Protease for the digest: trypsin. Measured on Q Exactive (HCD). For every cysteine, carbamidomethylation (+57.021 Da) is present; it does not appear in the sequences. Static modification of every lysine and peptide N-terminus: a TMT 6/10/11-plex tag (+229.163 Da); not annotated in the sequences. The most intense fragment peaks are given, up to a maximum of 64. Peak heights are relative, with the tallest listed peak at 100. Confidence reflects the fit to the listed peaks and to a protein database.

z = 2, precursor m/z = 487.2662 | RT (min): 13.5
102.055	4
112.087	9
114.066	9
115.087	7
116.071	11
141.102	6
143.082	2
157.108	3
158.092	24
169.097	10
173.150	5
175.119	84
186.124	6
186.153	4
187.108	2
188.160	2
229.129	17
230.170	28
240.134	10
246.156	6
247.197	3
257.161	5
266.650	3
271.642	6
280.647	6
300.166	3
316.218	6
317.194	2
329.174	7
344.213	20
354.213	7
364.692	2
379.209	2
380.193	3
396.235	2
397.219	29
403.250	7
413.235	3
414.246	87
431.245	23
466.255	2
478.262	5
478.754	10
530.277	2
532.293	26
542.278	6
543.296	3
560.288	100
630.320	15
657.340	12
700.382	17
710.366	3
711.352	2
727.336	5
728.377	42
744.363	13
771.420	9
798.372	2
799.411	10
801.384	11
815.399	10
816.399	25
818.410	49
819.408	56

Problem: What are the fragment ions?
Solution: 175.119: y1 +R; 246.156: y2 +A; 317.194: y3 +A; 414.246: y4 +P; 630.320: y6 +SE; 344.213: b1 +N; 431.245: b2 +S; 560.288: b3 +E; 657.340: b4 +P; 728.377: b5 +A; 799.411: b6 +A; 157.108: y1-H2O; 158.092: y1-NH3; 229.129: y2-NH3; 300.166: y3-NH3; 396.235: y4-H2O; 397.219: y4-NH3; 413.235: b2-H2O; 542.278: b3-H2O; 710.366: b5-H2O; 711.352: b5-NH3; 316.218: a1; 403.250: a2; 532.293: a3; 700.382: a5; 771.420: a6; 478.262: precursor-H2O²⁺; 478.754: precursor-NH3²⁺; 115.087: internal-AA-CO; 141.102: internal-PA-CO; 143.082: internal-AA; 169.097: internal-PA; 240.134: internal-PAA; 102.055: immonium E; 112.087: immonium R-NH3; 230.170: tag ion

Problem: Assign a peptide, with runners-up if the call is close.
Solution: NSEPAAR (0.99)